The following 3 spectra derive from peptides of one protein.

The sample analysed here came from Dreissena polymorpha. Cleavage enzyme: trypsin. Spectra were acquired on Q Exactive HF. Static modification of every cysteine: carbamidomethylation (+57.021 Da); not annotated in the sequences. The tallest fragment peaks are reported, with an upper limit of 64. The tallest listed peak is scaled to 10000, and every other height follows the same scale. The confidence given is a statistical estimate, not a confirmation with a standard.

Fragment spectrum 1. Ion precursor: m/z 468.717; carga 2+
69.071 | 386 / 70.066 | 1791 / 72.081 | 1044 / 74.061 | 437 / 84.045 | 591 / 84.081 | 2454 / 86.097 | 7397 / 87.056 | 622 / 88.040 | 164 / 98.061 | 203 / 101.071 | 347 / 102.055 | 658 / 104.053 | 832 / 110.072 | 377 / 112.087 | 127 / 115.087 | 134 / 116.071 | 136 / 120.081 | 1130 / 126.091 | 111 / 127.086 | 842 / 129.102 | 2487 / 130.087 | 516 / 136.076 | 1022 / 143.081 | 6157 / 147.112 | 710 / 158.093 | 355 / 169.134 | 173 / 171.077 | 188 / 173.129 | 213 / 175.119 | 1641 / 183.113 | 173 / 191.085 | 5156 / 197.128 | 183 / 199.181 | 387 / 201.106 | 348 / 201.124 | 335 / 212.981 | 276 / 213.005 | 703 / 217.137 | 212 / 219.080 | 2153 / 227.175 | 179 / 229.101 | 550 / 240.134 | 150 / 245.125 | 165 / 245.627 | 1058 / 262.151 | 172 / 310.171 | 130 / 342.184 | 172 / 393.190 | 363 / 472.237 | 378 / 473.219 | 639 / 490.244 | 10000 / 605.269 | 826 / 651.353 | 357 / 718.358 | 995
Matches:
1. SMIDPMSR: 0.99
Peaks accounted for:
69.071 | 386 (unassigned) / 70.066 | 1791 (imm(P)) / 72.081 | 1044 (unassigned) / 74.061 | 437 (unassigned) / 84.045 | 591 (unassigned) / 84.081 | 2454 (unassigned) / 86.097 | 7397 (imm(L/I)) / 87.056 | 622 (unassigned) / 88.040 | 164 (imm(D)) / 98.061 | 203 (unassigned) / 101.071 | 347 (unassigned) / 102.055 | 658 (unassigned) / 104.053 | 832 (imm(M)) / 110.072 | 377 (unassigned) / 112.087 | 127 (imm(R-NH3)) / 115.087 | 134 (unassigned) / 116.071 | 136 (unassigned) / 120.081 | 1130 (unassigned) / 126.091 | 111 (unassigned) / 127.086 | 842 (unassigned) / 129.102 | 2487 (unassigned) / 130.087 | 516 (unassigned) / 136.076 | 1022 (unassigned) / 143.081 | 6157 (unassigned) / 147.112 | 710 (unassigned) / 158.093 | 355 (y1-NH3) / 169.134 | 173 (unassigned) / 171.077 | 188 (unassigned) / 173.129 | 213 (unassigned) / 175.119 | 1641 (y1) / 183.113 | 173 (unassigned) / 191.085 | 5156 (a2) / 197.128 | 183 (unassigned) / 199.181 | 387 (unassigned) / 201.106 | 348 (internal-PM-CO) / 201.124 | 335 (unassigned) / 212.981 | 276 (unassigned) / 213.005 | 703 (unassigned) / 217.137 | 212 (unassigned) / 219.080 | 2153 (b2) / 227.175 | 179 (unassigned) / 229.101 | 550 (internal-PM) / 240.134 | 150 (unassigned) / 245.125 | 165 (y2-NH3) / 245.627 | 1058 (y4 2+) / 262.151 | 172 (y2) / 310.171 | 130 (unassigned) / 342.184 | 172 (unassigned) / 393.190 | 363 (y3) / 472.237 | 378 (y4-H2O) / 473.219 | 639 (y4-NH3) / 490.244 | 10000 (y4) / 605.269 | 826 (y5) / 651.353 | 357 (unassigned) / 718.358 | 995 (y6)

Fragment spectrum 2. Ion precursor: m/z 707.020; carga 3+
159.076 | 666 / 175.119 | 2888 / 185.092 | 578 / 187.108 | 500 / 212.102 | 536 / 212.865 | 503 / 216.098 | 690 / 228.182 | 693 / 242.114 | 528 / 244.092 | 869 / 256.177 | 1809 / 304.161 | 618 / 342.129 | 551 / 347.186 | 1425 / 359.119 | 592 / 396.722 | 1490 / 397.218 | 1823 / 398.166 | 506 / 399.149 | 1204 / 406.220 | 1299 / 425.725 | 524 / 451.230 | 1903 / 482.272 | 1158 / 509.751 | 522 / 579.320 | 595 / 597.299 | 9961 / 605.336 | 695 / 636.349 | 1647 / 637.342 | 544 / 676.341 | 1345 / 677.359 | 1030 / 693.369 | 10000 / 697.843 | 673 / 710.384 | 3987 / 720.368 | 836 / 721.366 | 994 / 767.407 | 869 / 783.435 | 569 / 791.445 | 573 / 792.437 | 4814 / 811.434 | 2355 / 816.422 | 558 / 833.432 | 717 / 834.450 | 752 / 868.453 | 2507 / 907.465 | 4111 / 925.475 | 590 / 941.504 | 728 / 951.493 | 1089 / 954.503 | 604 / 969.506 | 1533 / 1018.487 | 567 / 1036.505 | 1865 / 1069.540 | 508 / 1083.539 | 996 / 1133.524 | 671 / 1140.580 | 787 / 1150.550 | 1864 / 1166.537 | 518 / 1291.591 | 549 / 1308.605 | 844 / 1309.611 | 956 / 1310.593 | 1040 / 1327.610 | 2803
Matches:
1. RVPEDITGTNEDVGGKFER: 0.99
Peaks accounted for:
159.076 | 666 (internal-TG) / 175.119 | 2888 (y1) / 185.092 | 578 (unassigned) / 187.108 | 500 (unassigned) / 212.102 | 536 (unassigned) / 212.865 | 503 (unassigned) / 216.098 | 690 (internal-TN) / 228.182 | 693 (a2) / 242.114 | 528 (unassigned) / 244.092 | 869 (internal-NE) / 256.177 | 1809 (b2) / 304.161 | 618 (y2) / 342.129 | 551 (internal-PED) / 347.186 | 1425 (y6 2+) / 359.119 | 592 (internal-NED) / 396.722 | 1490 (y7 2+) / 397.218 | 1823 (b7-H2O 2+) / 398.166 | 506 (unassigned) / 399.149 | 1204 (unassigned) / 406.220 | 1299 (b7 2+) / 425.725 | 524 (b8-H2O 2+) / 451.230 | 1903 (y3) / 482.272 | 1158 (b4) / 509.751 | 522 (y9-H2O 2+) / 579.320 | 595 (y4) / 597.299 | 9961 (b5) / 605.336 | 695 (unassigned) / 636.349 | 1647 (y5) / 637.342 | 544 (unassigned) / 676.341 | 1345 (y6-NH3) / 677.359 | 1030 (unassigned) / 693.369 | 10000 (y6) / 697.843 | 673 (unassigned) / 710.384 | 3987 (b6) / 720.368 | 836 (unassigned) / 721.366 | 994 (unassigned) / 767.407 | 869 (unassigned) / 783.435 | 569 (a7) / 791.445 | 573 (unassigned) / 792.437 | 4814 (y7) / 811.434 | 2355 (b7) / 816.422 | 558 (unassigned) / 833.432 | 717 (unassigned) / 834.450 | 752 (unassigned) / 868.453 | 2507 (b8) / 907.465 | 4111 (y8) / 925.475 | 590 (unassigned) / 941.504 | 728 (a9) / 951.493 | 1089 (b9-H2O) / 954.503 | 604 (unassigned) / 969.506 | 1533 (b9) / 1018.487 | 567 (y9-H2O) / 1036.505 | 1865 (y9) / 1069.540 | 508 (unassigned) / 1083.539 | 996 (b10) / 1133.524 | 671 (y10-NH3) / 1140.580 | 787 (unassigned) / 1150.550 | 1864 (y10) / 1166.537 | 518 (unassigned) / 1291.591 | 549 (y12-NH3) / 1308.605 | 844 (unassigned) / 1309.611 | 956 (b12-H2O) / 1310.593 | 1040 (b12-NH3) / 1327.610 | 2803 (b12)

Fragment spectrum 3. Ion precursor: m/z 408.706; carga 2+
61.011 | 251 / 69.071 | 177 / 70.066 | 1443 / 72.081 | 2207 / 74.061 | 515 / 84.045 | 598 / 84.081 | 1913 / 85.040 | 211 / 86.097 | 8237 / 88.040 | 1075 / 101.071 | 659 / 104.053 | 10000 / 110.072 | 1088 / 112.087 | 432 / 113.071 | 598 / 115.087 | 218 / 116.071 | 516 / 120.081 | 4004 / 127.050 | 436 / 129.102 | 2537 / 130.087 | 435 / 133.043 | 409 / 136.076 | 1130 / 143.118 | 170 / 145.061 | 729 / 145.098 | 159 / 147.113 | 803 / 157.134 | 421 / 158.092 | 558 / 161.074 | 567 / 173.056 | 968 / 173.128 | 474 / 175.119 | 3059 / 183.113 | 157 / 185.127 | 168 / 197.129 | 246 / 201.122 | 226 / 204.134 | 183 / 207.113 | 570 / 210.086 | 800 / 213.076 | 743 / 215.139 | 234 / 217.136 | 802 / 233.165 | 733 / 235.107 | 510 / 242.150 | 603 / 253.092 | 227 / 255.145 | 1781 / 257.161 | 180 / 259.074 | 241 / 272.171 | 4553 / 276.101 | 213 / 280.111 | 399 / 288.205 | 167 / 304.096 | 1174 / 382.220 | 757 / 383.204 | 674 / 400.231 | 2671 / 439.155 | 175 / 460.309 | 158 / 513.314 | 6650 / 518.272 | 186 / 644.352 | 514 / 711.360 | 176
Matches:
1. DGMLQPR: 0.99
Peaks accounted for:
61.011 | 251 (unassigned) / 69.071 | 177 (unassigned) / 70.066 | 1443 (imm(P)) / 72.081 | 2207 (unassigned) / 74.061 | 515 (unassigned) / 84.045 | 598 (imm(Q-NH3)) / 84.081 | 1913 (unassigned) / 85.040 | 211 (unassigned) / 86.097 | 8237 (imm(L/I)) / 88.040 | 1075 (a1) / 101.071 | 659 (imm(Q)) / 104.053 | 10000 (imm(M)) / 110.072 | 1088 (unassigned) / 112.087 | 432 (imm(R-NH3)) / 113.071 | 598 (unassigned) / 115.087 | 218 (unassigned) / 116.071 | 516 (unassigned) / 120.081 | 4004 (unassigned) / 127.050 | 436 (unassigned) / 129.102 | 2537 (unassigned) / 130.087 | 435 (unassigned) / 133.043 | 409 (unassigned) / 136.076 | 1130 (unassigned) / 143.118 | 170 (unassigned) / 145.061 | 729 (a2) / 145.098 | 159 (unassigned) / 147.113 | 803 (unassigned) / 157.134 | 421 (unassigned) / 158.092 | 558 (y1-NH3) / 161.074 | 567 (unassigned) / 173.056 | 968 (b2) / 173.128 | 474 (unassigned) / 175.119 | 3059 (y1) / 183.113 | 157 (unassigned) / 185.127 | 168 (unassigned) / 197.129 | 246 (unassigned) / 201.122 | 226 (unassigned) / 204.134 | 183 (unassigned) / 207.113 | 570 (unassigned) / 210.086 | 800 (unassigned) / 213.076 | 743 (unassigned) / 215.139 | 234 (unassigned) / 217.136 | 802 (unassigned) / 233.165 | 733 (unassigned) / 235.107 | 510 (unassigned) / 242.150 | 603 (internal-LQ) / 253.092 | 227 (unassigned) / 255.145 | 1781 (y2-NH3) / 257.161 | 180 (y4 2+) / 259.074 | 241 (unassigned) / 272.171 | 4553 (y2) / 276.101 | 213 (a3) / 280.111 | 399 (unassigned) / 288.205 | 167 (unassigned) / 304.096 | 1174 (b3) / 382.220 | 757 (y3-H2O) / 383.204 | 674 (y3-NH3) / 400.231 | 2671 (y3) / 439.155 | 175 (unassigned) / 460.309 | 158 (unassigned) / 513.314 | 6650 (y4) / 518.272 | 186 (unassigned) / 644.352 | 514 (y5) / 711.360 | 176 (unassigned)

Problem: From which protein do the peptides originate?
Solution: Calponin-homology (CH) domain-containing protein (DPMN_042204, A0A9D4HWR1).

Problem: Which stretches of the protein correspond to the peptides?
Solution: SMIDPMSR (73-80), DGMLQPR (217-223), RVPEDITGTNEDVGGKFER (224-242).

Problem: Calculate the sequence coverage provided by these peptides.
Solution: 34 of 369 amino acid residues (9%).